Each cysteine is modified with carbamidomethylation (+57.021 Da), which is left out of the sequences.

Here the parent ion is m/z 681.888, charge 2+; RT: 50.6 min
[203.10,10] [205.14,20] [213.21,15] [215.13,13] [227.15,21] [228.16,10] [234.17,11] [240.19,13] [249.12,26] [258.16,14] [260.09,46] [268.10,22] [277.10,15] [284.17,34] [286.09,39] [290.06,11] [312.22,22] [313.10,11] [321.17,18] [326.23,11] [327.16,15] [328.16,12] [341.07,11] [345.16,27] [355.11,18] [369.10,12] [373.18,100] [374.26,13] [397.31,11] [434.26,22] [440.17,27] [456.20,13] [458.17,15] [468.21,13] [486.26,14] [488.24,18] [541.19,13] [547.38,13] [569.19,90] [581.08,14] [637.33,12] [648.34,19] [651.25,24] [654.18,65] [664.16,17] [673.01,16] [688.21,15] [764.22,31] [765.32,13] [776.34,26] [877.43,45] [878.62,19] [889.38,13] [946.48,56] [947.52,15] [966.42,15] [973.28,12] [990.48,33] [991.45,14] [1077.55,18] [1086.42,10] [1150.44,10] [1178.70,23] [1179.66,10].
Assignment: ALTMGIQTILSSK
Estimated confidence: near certain, 99%
Also possible: none found
Modifications: none
Elemental formula: C59H107N15O19S
Theoretical neutral mass: 1361.7588 Da
Matched intensity: 32%
Backbone bonds with an ion: 10 of 12
Protein: Glucosamine-6-phosphate deaminase 1 (nagB, O35000)
Position in protein: 179-191
Taxon: Bacillus subtilis
Order not shown by the fragments: A1-L2, S12-K13
Peak identities: 569.19 is b6-H2O; 946.48 is y9; 286.09 is b3; 776.34 is y7; 1178.70 is y11; 268.10 is b3-H2O; 434.26 is y4; 648.34 is y6; 321.17 is y3; 1077.55 is y10; 673.01 is precursor-H2O++; 947.52 is y9 13C; 258.16 is a3; 456.20 is b5-H2O; 889.38 is y8; 547.38 is y5; 234.17 is y2; 1179.66 is y11 13C

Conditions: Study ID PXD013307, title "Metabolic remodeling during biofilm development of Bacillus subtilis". The analysed material came from Bacillus subtilis subsp. subtilis NCIB 3610 = ATCC 6051 = DSM 10. Digestion of the proteins employed trypsin. The technique used to fragment the peptides was HCD. Fragment masses are of low resolution, good to about 0.5 m/z.